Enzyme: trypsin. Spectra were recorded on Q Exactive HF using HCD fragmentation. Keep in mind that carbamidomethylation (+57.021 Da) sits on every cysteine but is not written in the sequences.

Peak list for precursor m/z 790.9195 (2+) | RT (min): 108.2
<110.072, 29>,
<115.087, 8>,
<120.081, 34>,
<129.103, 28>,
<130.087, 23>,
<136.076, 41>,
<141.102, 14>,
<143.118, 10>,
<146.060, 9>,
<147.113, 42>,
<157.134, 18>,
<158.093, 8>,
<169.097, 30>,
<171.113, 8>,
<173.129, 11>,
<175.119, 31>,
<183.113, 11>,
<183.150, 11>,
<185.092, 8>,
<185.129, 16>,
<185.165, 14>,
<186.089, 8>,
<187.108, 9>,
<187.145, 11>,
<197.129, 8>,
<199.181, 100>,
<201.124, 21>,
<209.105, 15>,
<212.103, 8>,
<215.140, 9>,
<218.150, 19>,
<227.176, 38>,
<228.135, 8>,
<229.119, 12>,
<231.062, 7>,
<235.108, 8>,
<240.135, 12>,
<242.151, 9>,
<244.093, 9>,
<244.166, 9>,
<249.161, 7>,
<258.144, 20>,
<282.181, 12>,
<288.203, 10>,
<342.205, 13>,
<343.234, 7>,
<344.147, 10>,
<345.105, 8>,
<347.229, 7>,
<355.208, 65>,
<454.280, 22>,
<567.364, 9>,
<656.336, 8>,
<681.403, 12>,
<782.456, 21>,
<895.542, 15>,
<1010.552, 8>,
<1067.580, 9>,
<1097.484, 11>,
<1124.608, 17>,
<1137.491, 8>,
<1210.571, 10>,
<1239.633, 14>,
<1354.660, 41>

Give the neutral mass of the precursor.
Using (m/z − 1.00728) × 2, the mass is 1579.824 Da.

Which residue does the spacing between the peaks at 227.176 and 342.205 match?
Measured gap 115.029 versus residue mass 115.027: a match to aspartate (D).

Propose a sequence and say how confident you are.
  ILDDGGDLTNLVHAK - confident

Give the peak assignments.
imm H 110.072
y1-H2O 129.103
y1-NH3 130.087
y1 147.113
internal-LT-CO 187.145
internal-LT-H2O 197.129
a2 199.181
y2-NH3 201.124
internal-HA 209.105
internal-LT 215.140
y2 218.150
b2 227.176
internal-NL 228.135
internal-LD 229.119
internal-DD 231.062
b3 342.205
internal-LDD 344.147
internal-DDGG 345.105
y3 355.208
y4 454.280
y5 567.364
y6 681.403
y7 782.456
y8 895.542
y9 1010.552
y10 1067.580
y11 1124.608
y12 1239.633
y13 1354.660